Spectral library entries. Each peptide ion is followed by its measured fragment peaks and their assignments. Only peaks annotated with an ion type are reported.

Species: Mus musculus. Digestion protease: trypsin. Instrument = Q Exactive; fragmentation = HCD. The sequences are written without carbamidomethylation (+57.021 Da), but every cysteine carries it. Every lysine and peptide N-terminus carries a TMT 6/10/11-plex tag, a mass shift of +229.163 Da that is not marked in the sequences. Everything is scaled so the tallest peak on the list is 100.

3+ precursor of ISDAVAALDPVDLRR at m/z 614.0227
112.087: 10.9 [immonium R-NH3]
115.087: 3.6 [internal AA-CO]
143.082: 2.3 [internal AA]
143.118: 1.1 [internal AV-CO]
157.109: 4.0 [y1-H2O]
157.134: 4.2 [internal AL-CO]
158.093: 4.9 [y1-NH3]
169.134: 30.9 [internal PV-CO]
171.113: 2.2 [internal AV]
175.119: 60.4 [y1]
185.129: 2.2 [internal AL]
197.129: 7.8 [internal PV]
201.124: 3.0 [internal LD-CO]
214.143: 5.3 [y3-NH3²⁺]
222.656: 57.4 [y3²⁺]
229.119: 3.4 [internal LD]
230.170: 41.0 [intact tag]
270.193: 5.9 [internal LR]
271.656: 2.5 [y4-NH3²⁺]
274.104: 4.7 [internal SDA]
280.169: 7.3 [y4²⁺]
300.156: 1.2 [internal ALD]
312.156: 17.9 [internal DPV]
314.194: 2.7 [y2-NH3]
315.260: 9.8 [a1]
329.703: 3.5 [y5²⁺]
331.220: 1.2 [y2]
343.255: 12.9 [b1]
369.224: 3.5 [y6-H2O²⁺]
369.716: 6.5 [y6-NH3²⁺]
378.230: 100.0 [y6²⁺]
385.220: 2.7 [internal DLR]
402.291: 4.5 [a2]
412.276: 3.0 [b2-H2O]
425.239: 2.3 [internal LDPV]
426.294: 2.4 [y3-H2O]
427.277: 10.7 [y3-NH3]
430.287: 19.0 [b2]
444.305: 11.8 [y3]
484.287: 1.9 [internal VDLR]
527.302: 1.2 [b3-H2O]
541.323: 3.5 [y4-H2O]
542.303: 11.4 [y4-NH3]
545.314: 60.7 [b3]
559.332: 5.0 [y4]
581.341: 16.6 [internal PVDLR]
588.356: 2.7 [a4]
616.350: 67.0 [b4]
640.389: 2.8 [y5-H2O]
641.375: 4.2 [y5-NH3]
687.425: 7.1 [a5]
697.414: 1.2 [b5-H2O]
715.419: 42.3 [b5]
737.441: 9.5 [y6-H2O]
738.428: 10.7 [y6-NH3]
755.455: 5.8 [y6]
786.456: 26.2 [b6]
853.456: 2.9 [y7-NH3]
857.493: 18.7 [b7]
1085.606: 8.0 [b9]
Match probability: 99%

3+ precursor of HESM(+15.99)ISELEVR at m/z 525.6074
102.056: 41.5 [immonium E]
110.072: 51.1 [immonium H]
157.109: 3.8 [y1-H2O]
158.093: 16.9 [y1-NH3]
175.119: 78.2 [y1]
184.119: 18.8 [b1²⁺]
199.072: 6.1 [internal ES-H2O]
215.139: 10.7 [internal EL-CO]
217.082: 11.4 [internal ES]
230.170: 100.0 [intact tag]
243.134: 10.2 [internal EL]
248.640: 20.8 [b2²⁺]
257.161: 12.8 [y2-NH3]
274.187: 69.2 [y2]
283.150: 72.9 [b3-H2O²⁺]
292.156: 38.4 [b3²⁺]
330.165: 4.5 [internal ISE]
339.235: 18.3 [a1]
356.668: 27.2 [b4-H2O²⁺]
365.673: 20.8 [b4²⁺]
367.230: 71.2 [b1]
403.231: 9.7 [y3]
468.279: 3.6 [a2]
496.273: 19.5 [b2]
516.314: 19.6 [y4]
565.296: 20.1 [b3-H2O]
583.305: 32.9 [b3]
645.357: 22.8 [y5]
666.342: 14.5 [b4-CH4SO]
730.343: 4.8 [b4]
732.389: 45.6 [y6]
845.469: 5.2 [y7]
Match probability: 99%